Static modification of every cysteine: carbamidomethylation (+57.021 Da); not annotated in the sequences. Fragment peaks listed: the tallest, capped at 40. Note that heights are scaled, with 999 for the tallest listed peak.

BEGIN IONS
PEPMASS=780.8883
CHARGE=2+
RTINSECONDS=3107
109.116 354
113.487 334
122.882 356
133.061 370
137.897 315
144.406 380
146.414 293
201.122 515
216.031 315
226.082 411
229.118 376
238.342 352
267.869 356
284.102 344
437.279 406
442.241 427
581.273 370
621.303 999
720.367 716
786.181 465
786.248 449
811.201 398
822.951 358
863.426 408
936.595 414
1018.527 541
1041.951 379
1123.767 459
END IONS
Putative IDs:
- EVANEGGALVAGCVSK (0.90)
Backbone bonds with an ion: 4 of 15
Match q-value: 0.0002
Measured neutral mass: 1559.762 Da
Stretches of unproven order: E1-V2, A3-E5, G6-L9, A11-K16
Peaks accounted for:
201.122: a2
229.118: b2
621.303: y6
720.367: y7
1018.527: y11

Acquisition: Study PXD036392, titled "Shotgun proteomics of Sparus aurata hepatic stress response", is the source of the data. Taxonomy: Sparus aurata. Protein cleavage by trypsin. MS/MS acquired on Q Exactive.